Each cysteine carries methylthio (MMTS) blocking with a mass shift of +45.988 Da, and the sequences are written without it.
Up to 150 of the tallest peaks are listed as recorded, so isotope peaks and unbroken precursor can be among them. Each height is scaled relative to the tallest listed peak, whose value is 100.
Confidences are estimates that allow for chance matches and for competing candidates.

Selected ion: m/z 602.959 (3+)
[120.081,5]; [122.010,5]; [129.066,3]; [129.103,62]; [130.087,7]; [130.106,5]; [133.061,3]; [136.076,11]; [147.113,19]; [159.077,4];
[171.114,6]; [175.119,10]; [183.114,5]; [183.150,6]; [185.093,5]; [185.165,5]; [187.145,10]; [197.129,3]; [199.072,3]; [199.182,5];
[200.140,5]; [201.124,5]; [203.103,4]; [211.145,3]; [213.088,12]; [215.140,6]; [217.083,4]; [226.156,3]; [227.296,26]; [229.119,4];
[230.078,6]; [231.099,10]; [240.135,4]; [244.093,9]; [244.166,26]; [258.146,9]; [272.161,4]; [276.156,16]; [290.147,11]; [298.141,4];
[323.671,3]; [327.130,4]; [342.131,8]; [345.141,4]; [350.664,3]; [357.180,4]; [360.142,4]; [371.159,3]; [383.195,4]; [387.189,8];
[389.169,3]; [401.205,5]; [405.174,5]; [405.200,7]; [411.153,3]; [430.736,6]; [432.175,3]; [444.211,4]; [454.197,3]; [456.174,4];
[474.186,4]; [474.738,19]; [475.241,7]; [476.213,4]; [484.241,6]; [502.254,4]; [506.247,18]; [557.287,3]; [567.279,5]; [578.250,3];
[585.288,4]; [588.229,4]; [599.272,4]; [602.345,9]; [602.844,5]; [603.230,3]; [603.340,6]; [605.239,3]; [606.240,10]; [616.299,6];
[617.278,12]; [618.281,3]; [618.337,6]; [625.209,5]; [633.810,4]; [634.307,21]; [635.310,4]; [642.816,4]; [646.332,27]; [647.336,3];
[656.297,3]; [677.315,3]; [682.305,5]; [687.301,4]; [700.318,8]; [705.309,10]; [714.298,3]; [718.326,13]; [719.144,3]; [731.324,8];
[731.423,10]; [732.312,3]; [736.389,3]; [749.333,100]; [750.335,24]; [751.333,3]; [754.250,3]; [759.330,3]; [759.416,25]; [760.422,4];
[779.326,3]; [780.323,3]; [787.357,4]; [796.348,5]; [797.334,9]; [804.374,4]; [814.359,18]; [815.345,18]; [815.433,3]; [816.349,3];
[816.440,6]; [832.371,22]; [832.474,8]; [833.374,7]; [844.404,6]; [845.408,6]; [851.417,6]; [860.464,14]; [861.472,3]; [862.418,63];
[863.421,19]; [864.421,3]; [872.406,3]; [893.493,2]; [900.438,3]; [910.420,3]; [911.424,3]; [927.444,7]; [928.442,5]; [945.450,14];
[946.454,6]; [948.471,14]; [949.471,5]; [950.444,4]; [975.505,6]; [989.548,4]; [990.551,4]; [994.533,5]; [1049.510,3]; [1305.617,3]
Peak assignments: y1-H2O 129.103, y1-NH3 130.087, y1-H2O isotope 130.106, y1 147.113, internal-GT 159.077, b2 171.114, internal-TD-H2O 199.072, internal-LD-CO 201.124, y3 2+ 203.103, internal-TE-H2O 213.088, internal-TD 217.083, internal-LD 229.119, internal-DN 230.078, internal-TE 231.099, internal-DQ 244.093, a3 244.166, y2-H2O 258.146, b3 272.161, y2 276.156, internal-DQT-H2O 327.130, internal-TEE-H2O 342.131, internal-DQT 345.141, internal-LDQ 357.180, internal-TEE 360.142, b4-H2O 383.195, y3-H2O 387.189, internal-GTET 389.169, b4 401.205, y3 405.200, internal-TTDN 432.175, internal-TDNL 444.211, internal-DQTE 474.186, b5-H2O 484.241, b5 502.254, y4 506.247, b6-H2O 585.288, y5-H2O 616.299, y5-NH3 617.278, y5-NH3 isotope 618.281, y5 634.307, y5 isotope 635.310, b7-H2O 700.318, b7 718.326, y6-H2O 731.324, y6-NH3 732.312, y6 749.333, y6 isotope 750.335, y6 2nd isotope 751.333, a8 804.374, b8-H2O 814.359, b8-NH3 815.345, b8-NH3 isotope 816.349, b8 832.371, b8 isotope 833.374, y7-H2O 844.404, y7-H2O isotope 845.408, y7 862.418, y7 isotope 863.421, y7 2nd isotope 864.421, b9-H2O 927.444, b9-H2O isotope 928.442, b9 945.450, b9 isotope 946.454, y8 975.505, y11 1305.617
Proposed peptide: IGTETTDNLLDQTEEK (0.99)
Modified residues: none
Chemical formula: C74H123N19O33
Monoisotopic mass: 1805.8531 Da
Bonds covered: 13 of 15
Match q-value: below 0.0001
Observed mass: 1805.855 Da
Residues the ladder does not order: I1-G2, T6-D7

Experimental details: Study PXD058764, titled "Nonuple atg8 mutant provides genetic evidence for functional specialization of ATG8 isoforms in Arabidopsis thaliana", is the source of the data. In terms of species, the sample is from Arabidopsis thaliana. Sample details: strain: Col-0; material: seedlings, 7-day-old; extract: streptavidin pull-down of biotinylated proteins, on-bead trypsin digest. The proteins had been digested by trypsin. Fragment spectra were generated by HCD and measured on Orbitrap Exploris 480.